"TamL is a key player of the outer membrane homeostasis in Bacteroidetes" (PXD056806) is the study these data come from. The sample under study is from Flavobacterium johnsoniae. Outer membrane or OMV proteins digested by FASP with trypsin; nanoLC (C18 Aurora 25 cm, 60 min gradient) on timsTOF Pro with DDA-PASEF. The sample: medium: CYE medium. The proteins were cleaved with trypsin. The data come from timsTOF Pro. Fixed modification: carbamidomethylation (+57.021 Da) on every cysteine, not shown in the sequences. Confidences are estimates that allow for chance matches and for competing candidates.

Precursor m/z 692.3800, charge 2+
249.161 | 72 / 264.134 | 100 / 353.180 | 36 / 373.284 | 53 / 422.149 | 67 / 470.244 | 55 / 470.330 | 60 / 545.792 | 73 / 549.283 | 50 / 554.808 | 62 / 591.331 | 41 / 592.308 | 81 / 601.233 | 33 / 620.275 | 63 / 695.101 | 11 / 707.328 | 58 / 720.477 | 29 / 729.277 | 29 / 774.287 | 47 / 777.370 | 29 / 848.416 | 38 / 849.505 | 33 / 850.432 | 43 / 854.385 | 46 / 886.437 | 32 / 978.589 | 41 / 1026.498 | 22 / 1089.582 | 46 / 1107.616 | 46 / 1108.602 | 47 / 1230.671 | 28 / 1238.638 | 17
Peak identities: a2 (249.161) | y3 (373.284) | y4 (470.330) | y9-NH3++ (545.792) | y6 (720.477) | b6 (777.370) | y7 (849.505) | y9-H2O (1089.582) | y9 (1107.616)
Plausible peptides:
#1 YIEEEIHPILK [99%]
Modified residues: none
Elemental formula: C65H102N14O19
Calculated mass: 1382.7446 Da
Share of listed intensity explained: 30%
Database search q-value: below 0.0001
Stretches of unproven order: Y1-I2, I9-K11